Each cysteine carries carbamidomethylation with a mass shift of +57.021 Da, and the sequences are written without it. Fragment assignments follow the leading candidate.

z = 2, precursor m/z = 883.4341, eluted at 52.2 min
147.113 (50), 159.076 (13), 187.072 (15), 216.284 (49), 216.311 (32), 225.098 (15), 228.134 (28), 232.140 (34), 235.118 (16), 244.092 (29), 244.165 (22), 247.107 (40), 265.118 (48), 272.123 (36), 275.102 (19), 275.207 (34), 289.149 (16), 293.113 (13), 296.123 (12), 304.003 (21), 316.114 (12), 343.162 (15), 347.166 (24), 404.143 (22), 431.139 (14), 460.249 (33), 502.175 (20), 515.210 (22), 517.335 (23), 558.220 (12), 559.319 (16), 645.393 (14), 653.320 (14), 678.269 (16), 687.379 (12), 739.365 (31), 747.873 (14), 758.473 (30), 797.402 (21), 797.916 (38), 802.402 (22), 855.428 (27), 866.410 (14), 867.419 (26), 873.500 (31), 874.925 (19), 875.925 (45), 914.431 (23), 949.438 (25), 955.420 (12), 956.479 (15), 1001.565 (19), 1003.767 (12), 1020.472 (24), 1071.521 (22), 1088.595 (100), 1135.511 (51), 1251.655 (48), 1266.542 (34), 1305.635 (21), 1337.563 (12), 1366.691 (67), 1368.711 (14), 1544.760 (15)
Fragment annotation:
ion	m/z
y9	1088.595
y11	1366.691
y1	147.113
y10	1251.655
b3	272.123
y2	275.207
y12-17^2	739.365
y7	873.500
y6	758.473
y4	517.335
b5	515.210
y13^2	797.402
y8	1001.565
precursor-17^2	874.925
b6	678.269
internal-DVQ	343.162
y12^2	747.873
y5	645.393
What it could be:
#1 GDVQDYSQDLQEIKK (confident, 99%)
PTMs: none; Elemental formula: C75H120N20O29; Backbone bonds with an ion: 12 of 14; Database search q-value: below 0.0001; From protein: Mitochondrial proton/calcium exchanger protein (LETM1, Q0VCA3); Protein positions: 566-580; Order not shown by the fragments: G1-D2, E12-I13
Another precursor seems to contribute: DAEDAMDAM[+15.9949]DGAVLDGR [z=2] - b2 187.072, y2 232.140, b3 316.114, y3 347.166, b4 431.139, y4 460.249, b5 502.175, y5 559.319, y7 687.379, y8 802.402, y9 949.438, y10 1020.472, y12 1266.542

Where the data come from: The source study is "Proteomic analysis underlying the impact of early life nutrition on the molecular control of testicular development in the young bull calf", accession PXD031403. In terms of species, the sample is from Bos taurus. Digest: trypsin. Which instrument and fragmentation? Q Exactive and HCD.